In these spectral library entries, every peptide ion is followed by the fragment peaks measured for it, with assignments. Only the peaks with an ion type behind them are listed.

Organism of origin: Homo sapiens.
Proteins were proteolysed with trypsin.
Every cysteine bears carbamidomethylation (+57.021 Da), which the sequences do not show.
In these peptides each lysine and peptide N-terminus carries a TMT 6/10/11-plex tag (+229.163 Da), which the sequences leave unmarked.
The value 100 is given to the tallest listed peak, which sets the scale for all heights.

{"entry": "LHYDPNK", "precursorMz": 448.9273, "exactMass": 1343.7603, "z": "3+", "m_z": [110.072, 136.076, 212.103, 230.170, 240.660, 251.103, 279.097, 294.189, 315.259, 343.254, 376.276, 379.706, 416.156, 452.318, 473.292, 480.313, 490.319, 570.344, 587.371, 615.384, 643.375, 702.397, 758.401], "abundance": [42, 100, 3, 68, 7, 2, 3, 4, 23, 55, 28, 12, 3, 18, 8, 65, 33, 3, 41, 3, 3, 3, 10], "assignment": ["imm. H", "imm. Y", "PN internal", "tag ion", "b2++", "YD-CO internal", "YD internal", "y3++", "a1", "b1", "y1", "b4++", "HYD internal", "a2", "y2-NH3", "b2", "y2", "y3-NH3", "y3", "a3", "b3", "y4", "b4"]}
Chance of being right: 99%